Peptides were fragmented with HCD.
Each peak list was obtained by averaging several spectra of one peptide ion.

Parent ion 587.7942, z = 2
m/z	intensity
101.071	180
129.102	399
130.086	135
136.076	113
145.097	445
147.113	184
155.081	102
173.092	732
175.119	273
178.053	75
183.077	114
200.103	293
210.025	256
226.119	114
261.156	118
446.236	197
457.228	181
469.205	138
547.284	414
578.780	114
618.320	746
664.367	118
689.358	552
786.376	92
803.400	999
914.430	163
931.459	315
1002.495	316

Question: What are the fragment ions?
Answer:
101.071,imm(Q)
145.097,a2
155.081,b2-H2O
173.092,b2
175.119,y1
200.103,int(AQ)
226.119,b3-H2O
446.236,y4
457.228,y9-H2O++
469.205,b5-NH3
547.284,y5
618.320,y6
689.358,y7
786.376,y8-NH3
803.400,y8
914.430,y9-NH3
931.459,y9
1002.495,y10

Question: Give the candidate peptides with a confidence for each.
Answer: TAAQNAATAAER (99%)

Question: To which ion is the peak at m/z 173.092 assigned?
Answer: The m/z 173.092 peak is b2, meaning the first 2 residues (TA), charge 1+.

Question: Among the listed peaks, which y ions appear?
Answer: y1, y4, y5, y6, y7, y8, y9 and y10.

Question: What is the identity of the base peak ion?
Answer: m/z 803.400 is labelled y8, which refers to the last 8 residues (NAATAAER), charge 1+.